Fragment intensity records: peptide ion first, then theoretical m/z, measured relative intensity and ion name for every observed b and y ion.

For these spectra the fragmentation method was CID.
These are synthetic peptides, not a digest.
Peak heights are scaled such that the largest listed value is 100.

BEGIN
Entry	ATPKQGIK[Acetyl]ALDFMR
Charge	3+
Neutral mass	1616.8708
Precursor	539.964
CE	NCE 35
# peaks
173.092 6 (b2)
306.159 2 (y2)
348.706 2 (b7++)
376.692 3 (y6++)
433.758 16 (b8++)
453.228 8 (y3)
461.744 12 (y7++)
469.277 22 (b9++)
518.286 5 (y8++)
526.298 31 (b5)
568.255 22 (y4)
583.320 8 (b6)
656.867 3 (b12++)
681.339 14 (y5)
696.404 6 (b7)
722.387 6 (b13++)
723.400 100 (y12++)
752.376 22 (y6)
922.482 5 (y7)
END

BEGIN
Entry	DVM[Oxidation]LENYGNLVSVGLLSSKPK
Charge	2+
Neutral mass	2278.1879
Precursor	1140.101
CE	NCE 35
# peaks
362.138 7 (b3)
372.261 3 (y3)
459.293 5 (y4)
475.222 4 (b4)
508.311 2 (y10++)
546.325 18 (y5)
604.265 10 (b5)
614.387 2 (y12++)
659.409 16 (y6)
671.409 1 (y13++)
699.919 1 (y14++)
718.308 9 (b6)
772.493 17 (y7)
781.451 12 (y15++)
829.514 74 (y8)
838.473 13 (y16++)
881.371 22 (b7)
902.994 11 (y17++)
928.583 19 (y9)
938.392 6 (b8)
959.536 22 (y18++)
1015.615 100 (y10)
1018.522 9 (b19++)
1033.054 6 (y19++)
1052.435 8 (b9)
1067.048 12 (b20++)
1082.588 8 (y20++)
1114.683 46 (y11)
1165.519 14 (b10)
1227.767 15 (y12)
1264.588 16 (b11)
1341.810 9 (y13)
1351.620 3 (b12)
1398.832 37 (y14)
1450.688 3 (b13)
1561.895 17 (y15)
1620.794 3 (b15)
1675.938 12 (y16)
1733.878 2 (b16)
1804.980 4 (y17)
1820.910 1 (b17)
1907.942 1 (b18)
1918.064 1 (y18)
END

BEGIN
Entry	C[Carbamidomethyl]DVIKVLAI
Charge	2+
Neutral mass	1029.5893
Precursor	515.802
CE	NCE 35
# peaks
203.139 32 (y2)
272.197 2 (y5++)
276.065 26 (b2)
316.223 10 (y3)
328.739 2 (y6++)
358.194 4 (b6++)
375.133 70 (b3)
378.273 1 (y7++)
415.292 15 (y4)
435.787 100 (y8++)
450.255 70 (b8++)
488.217 57 (b4)
543.386 45 (y5)
616.312 4 (b5)
656.471 60 (y6)
715.381 16 (b6)
755.539 32 (y7)
828.465 77 (b7)
870.566 2 (y8)
899.502 90 (b8)
END

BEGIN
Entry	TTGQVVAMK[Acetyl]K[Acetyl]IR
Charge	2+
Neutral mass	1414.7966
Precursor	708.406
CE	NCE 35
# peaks
260.124 2 (b3)
288.203 10 (y2)
388.183 8 (b4)
415.749 2 (y6++)
458.309 37 (y3)
487.251 31 (b5)
514.818 2 (y8++)
564.808 1 (b10++)
578.847 4 (y9++)
586.320 25 (b6)
607.358 13 (y10++)
621.350 5 (b11++)
628.414 38 (y4)
657.357 13 (b7)
657.882 2 (y11++)
759.455 46 (y5)
788.397 11 (b8)
830.492 100 (y6)
929.560 93 (y7)
958.503 18 (b9)
1028.629 25 (y8)
1128.608 17 (b10)
1156.687 6 (y9)
1213.708 4 (y10)
1241.692 33 (b11)
END